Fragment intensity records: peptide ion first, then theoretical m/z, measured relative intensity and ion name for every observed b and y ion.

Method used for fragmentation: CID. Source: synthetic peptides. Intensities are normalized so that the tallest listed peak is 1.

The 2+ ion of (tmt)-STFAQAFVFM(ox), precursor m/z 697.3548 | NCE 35
mz:1228.656 int:0.16 [b9]
mz:1081.588 int:1.00 [b8]
mz:982.520 int:0.43 [b7]
mz:835.451 int:0.23 [b6]
mz:829.391 int:0.04 [y7]
mz:764.414 int:0.13 [b5]
mz:758.354 int:0.04 [y6]
mz:636.355 int:0.08 [b4]
mz:630.296 int:0.12 [y5]
mz:565.318 int:0.04 [b3]
mz:559.258 int:0.17 [y4]
mz:418.250 int:0.06 [b2]
mz:412.190 int:0.20 [y3]
mz:317.202 int:0.01 [b1]
mz:313.122 int:0.63 [y2]

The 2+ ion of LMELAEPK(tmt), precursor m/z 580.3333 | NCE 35
mz:915.535 int:0.03 [y6]
mz:786.492 int:0.06 [y5]
mz:784.391 int:0.02 [b7]
mz:687.338 int:0.69 [b6]
mz:673.408 int:0.18 [y4]
mz:602.371 int:0.26 [y3]
mz:558.296 int:0.27 [b5]
mz:523.791 int:0.02 [y7^2]
mz:487.258 int:0.10 [b4]
mz:473.328 int:1.00 [y2]
mz:458.271 int:0.08 [y6^2]
mz:376.276 int:0.06 [y1]
mz:374.174 int:0.08 [b3]
mz:245.132 int:0.02 [b2]

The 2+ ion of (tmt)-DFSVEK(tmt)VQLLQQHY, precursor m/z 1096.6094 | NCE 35
mz:1874.079 int:0.11 [b12]
mz:1848.022 int:0.05 [y13]
mz:1746.020 int:0.17 [b11]
mz:1700.953 int:0.03 [y12]
mz:1617.962 int:0.24 [b10]
mz:1613.921 int:0.02 [y11]
mz:1514.853 int:0.06 [y10]
mz:1504.878 int:0.24 [b9]
mz:1391.793 int:0.23 [b8]
mz:1385.810 int:0.13 [y9]
mz:1263.735 int:0.25 [b7]
mz:1164.667 int:0.21 [b6]
mz:1028.552 int:0.10 [y8]
mz:1006.073 int:0.45 [b13^2]
mz:937.543 int:1.00 [b12^2]
mz:929.484 int:0.10 [y7]
mz:924.514 int:0.30 [y13^2]
mz:873.514 int:0.56 [b11^2]
mz:850.980 int:0.02 [y12^2]
mz:809.484 int:0.33 [b10^2]
mz:807.409 int:0.18 [b5]
mz:801.425 int:0.12 [y6]
mz:752.942 int:0.22 [b9^2]
mz:696.400 int:0.19 [b8^2]
mz:688.341 int:0.10 [y5]
mz:678.366 int:0.06 [b4]
mz:632.371 int:0.05 [b7^2]
mz:579.298 int:0.06 [b3]
mz:575.257 int:0.03 [y4]
mz:492.266 int:0.03 [b2]
mz:447.199 int:0.01 [y3]
mz:345.197 int:0.07 [b1]
mz:319.140 int:0.03 [y2]

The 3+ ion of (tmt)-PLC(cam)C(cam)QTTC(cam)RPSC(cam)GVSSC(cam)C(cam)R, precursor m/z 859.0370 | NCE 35
mz:1250.553 int:0.03 [b8]
mz:1200.996 int:0.48 [b18^2]
mz:1169.450 int:0.79 [y10]
mz:1124.944 int:0.21 [y18^2]
mz:1120.981 int:0.31 [b17^2]
mz:1090.522 int:0.14 [b7]
mz:1072.397 int:0.21 [y9]
mz:1068.402 int:0.45 [y17^2]
mz:1040.965 int:0.21 [b16^2]
mz:997.449 int:0.28 [b15^2]
mz:989.475 int:0.14 [b6]
mz:988.387 int:0.31 [y16^2]
mz:985.365 int:0.14 [y8]
mz:953.933 int:0.45 [b14^2]
mz:908.371 int:0.14 [y15^2]
mz:904.399 int:0.17 [b13^2]
mz:888.427 int:0.14 [b5]
mz:875.888 int:0.07 [b12^2]
mz:844.342 int:0.62 [y14^2]
mz:825.334 int:1.00 [y7]
mz:793.818 int:0.14 [y13^2]
mz:768.313 int:0.17 [y6]
mz:760.368 int:0.17 [b4]
mz:752.357 int:0.14 [b10^2]
mz:743.294 int:0.14 [y12^2]
mz:703.831 int:0.41 [b9^2]
mz:669.244 int:0.21 [y5]
mz:663.279 int:0.10 [y11^2]
mz:600.338 int:0.21 [b3]
mz:585.228 int:0.07 [y10^2]
mz:582.212 int:0.07 [y4]
mz:536.702 int:0.14 [y9^2]
mz:495.180 int:0.07 [y3]
mz:440.307 int:0.14 [b2]
mz:384.660 int:0.03 [y6^2]
mz:335.150 int:0.03 [y2]
mz:248.094 int:0.07 [y3^2]

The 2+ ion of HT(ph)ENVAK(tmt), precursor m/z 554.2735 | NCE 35
mz:970.481 int:0.10 [y6]
mz:789.467 int:0.51 [y5]
mz:732.271 int:0.16 [b6]
mz:661.234 int:0.51 [b5]
mz:660.424 int:0.45 [y4]
mz:562.166 int:0.09 [b4]
mz:546.381 int:1.00 [y3]
mz:485.744 int:0.02 [y6^2]
mz:448.123 int:0.25 [b3]
mz:447.313 int:0.89 [y2]
mz:376.276 int:0.33 [y1]
mz:366.639 int:0.01 [b6^2]
mz:330.716 int:0.02 [y4^2]
mz:319.080 int:0.27 [b2]

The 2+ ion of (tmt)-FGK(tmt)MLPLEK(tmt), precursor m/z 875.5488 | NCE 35
mz:1374.822 int:0.32 [b8]
mz:1373.859 int:0.10 [y8]
mz:1316.838 int:0.02 [y7]
mz:1245.779 int:0.08 [b7]
mz:1132.695 int:0.01 [b6]
mz:1035.643 int:0.66 [b5]
mz:959.580 int:0.16 [y6]
mz:922.558 int:0.41 [b4]
mz:828.539 int:0.23 [y5]
mz:791.518 int:0.26 [b3]
mz:715.455 int:1.00 [y4]
mz:687.915 int:0.33 [b8^2]
mz:658.922 int:0.03 [y7^2]
mz:623.393 int:0.05 [b7^2]
mz:618.402 int:0.04 [y3]
mz:566.851 int:0.02 [b6^2]
mz:518.325 int:0.08 [b5^2]
mz:505.318 int:0.11 [y2]
mz:461.783 int:0.04 [b4^2]
mz:434.260 int:0.02 [b2]
mz:377.239 int:0.10 [b1]
mz:376.276 int:0.35 [y1]

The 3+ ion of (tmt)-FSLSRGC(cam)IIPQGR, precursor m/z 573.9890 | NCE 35
mz:1263.708 int:0.08 [b9]
mz:1150.624 int:0.05 [b8]
mz:900.472 int:0.33 [y8]
mz:843.451 int:0.09 [y7]
mz:820.488 int:0.02 [b5]
mz:773.424 int:0.44 [b12^2]
mz:744.913 int:0.58 [b11^2]
mz:683.420 int:0.22 [y6]
mz:680.884 int:0.09 [b10^2]
mz:672.364 int:0.47 [y12^2]
mz:664.387 int:0.14 [b4]
mz:632.358 int:1.00 [b9^2]
mz:628.848 int:0.11 [y11^2]
mz:577.355 int:0.09 [b3]
mz:575.816 int:0.17 [b8^2]
mz:570.336 int:0.03 [y5]
mz:528.790 int:0.08 [y9^2]
mz:519.274 int:0.44 [b7^2]
mz:464.271 int:0.16 [b2]
mz:457.252 int:0.98 [y4]
mz:450.740 int:0.05 [y8^2]
mz:439.258 int:0.16 [b6^2]
mz:422.229 int:0.11 [y7^2]
mz:410.748 int:0.27 [b5^2]
mz:377.239 int:0.09 [b1]
mz:360.199 int:0.03 [y3]
mz:285.672 int:0.02 [y5^2]
mz:232.140 int:0.03 [y2]
mz:229.130 int:0.08 [y4^2]
mz:175.119 int:0.06 [y1]

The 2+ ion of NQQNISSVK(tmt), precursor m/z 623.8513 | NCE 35
mz:1004.594 int:0.16 [y7]
mz:876.535 int:0.22 [y6]
mz:871.427 int:0.21 [b8]
mz:772.358 int:0.06 [b7]
mz:762.492 int:0.20 [y5]
mz:685.326 int:0.09 [b6]
mz:649.408 int:1.00 [y4]
mz:598.294 int:0.64 [b5]
mz:566.830 int:0.06 [y8^2]
mz:562.376 int:0.29 [y3]
mz:502.801 int:0.08 [y7^2]
mz:485.210 int:0.11 [b4]
mz:475.344 int:0.21 [y2]
mz:438.771 int:0.02 [y6^2]
mz:381.750 int:0.02 [y5^2]
mz:376.276 int:0.79 [y1]
mz:371.167 int:0.07 [b3]
mz:243.109 int:0.10 [b2]

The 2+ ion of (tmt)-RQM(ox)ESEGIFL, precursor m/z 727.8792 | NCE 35
mz:1176.588 int:0.20 [b8]
mz:1063.504 int:0.06 [b7]
mz:1006.482 int:0.03 [b6]
mz:877.440 int:0.02 [b5]
mz:790.408 int:0.06 [b4]
mz:665.350 int:0.02 [y6]
mz:662.332 int:1.00 [b9^2]
mz:661.365 int:0.08 [b3]
mz:588.798 int:0.89 [b8^2]
mz:532.256 int:0.27 [b7^2]
mz:514.330 int:0.04 [b2]
mz:503.745 int:0.28 [b6^2]
mz:439.224 int:0.02 [b5^2]
mz:386.271 int:0.03 [b1]
mz:279.170 int:0.13 [y2]

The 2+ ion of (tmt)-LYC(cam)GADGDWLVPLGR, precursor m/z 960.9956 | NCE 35
mz:1746.872 int:0.01 [b14]
mz:1578.737 int:0.12 [y14]
mz:1479.714 int:0.28 [b11]
mz:1415.674 int:0.08 [y13]
mz:1380.646 int:0.15 [b10]
mz:1267.562 int:0.06 [b9]
mz:1255.643 int:0.10 [y12]
mz:1198.621 int:0.02 [y11]
mz:1127.584 int:0.06 [y10]
mz:1081.482 int:0.75 [b8]
mz:1012.557 int:0.57 [y9]
mz:966.455 int:0.01 [b7]
mz:909.434 int:0.68 [b6]
mz:840.509 int:1.00 [y7]
mz:794.407 int:0.07 [b5]
mz:723.370 int:0.04 [b4]
mz:666.348 int:0.07 [b3]
mz:654.430 int:0.04 [y6]
mz:541.346 int:0.06 [y5]
mz:506.782 int:0.02 [y9^2]
mz:506.318 int:0.10 [b2]
mz:478.272 int:0.02 [y8^2]
mz:442.277 int:0.26 [y4]
mz:343.254 int:0.09 [b1]

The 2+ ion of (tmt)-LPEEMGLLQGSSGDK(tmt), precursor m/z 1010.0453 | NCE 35
mz:1676.836 int:1.00 [y14]
mz:1643.815 int:0.58 [b14]
mz:1579.783 int:0.04 [y13]
mz:1471.766 int:0.04 [b12]
mz:1450.741 int:0.15 [y12]
mz:1384.734 int:0.06 [b11]
mz:1321.698 int:0.26 [y11]
mz:1297.702 int:0.09 [b10]
mz:1240.681 int:0.26 [b9]
mz:1190.658 int:0.28 [y10]
mz:1133.636 int:0.06 [y9]
mz:1112.622 int:0.32 [b8]
mz:1020.552 int:0.25 [y8]
mz:999.538 int:0.15 [b7]
mz:907.468 int:0.21 [y7]
mz:886.454 int:0.14 [b6]
mz:838.922 int:0.37 [y14^2]
mz:829.433 int:0.27 [b5]
mz:779.410 int:0.59 [y6]
mz:722.388 int:0.12 [y5]
mz:698.392 int:0.27 [b4]
mz:635.356 int:0.11 [y4]
mz:569.350 int:0.13 [b3]
mz:548.324 int:0.09 [y3]
mz:491.303 int:0.03 [y2]
mz:440.307 int:0.01 [b2]
mz:376.276 int:0.57 [y1]
mz:343.254 int:0.29 [b1]

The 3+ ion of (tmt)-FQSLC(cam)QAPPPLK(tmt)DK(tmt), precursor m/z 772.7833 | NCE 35
mz:1323.840 int:0.01 [y8]
mz:1252.803 int:0.18 [y7]
mz:1155.750 int:0.17 [y6]
mz:1064.540 int:0.47 [b7]
mz:1058.697 int:0.10 [y5]
mz:993.503 int:0.13 [b6]
mz:971.037 int:0.25 [b13^2]
mz:970.556 int:0.03 [y13^2]
mz:961.645 int:0.03 [y4]
mz:913.524 int:0.04 [b12^2]
mz:906.526 int:0.06 [y12^2]
mz:865.444 int:0.06 [b5]
mz:863.010 int:0.02 [y11^2]
mz:848.561 int:0.02 [y3]
mz:806.468 int:0.04 [y10^2]
mz:726.453 int:0.02 [y9^2]
mz:705.413 int:0.15 [b4]
mz:662.424 int:0.09 [y8^2]
mz:626.905 int:1.00 [y7^2]
mz:592.329 int:0.08 [b3]
mz:578.379 int:0.15 [y6^2]
mz:529.852 int:0.10 [y5^2]
mz:505.297 int:0.07 [b2]
mz:491.303 int:0.03 [y2]
mz:424.784 int:0.01 [y3^2]
mz:377.239 int:0.04 [b1]
mz:376.276 int:0.16 [y1]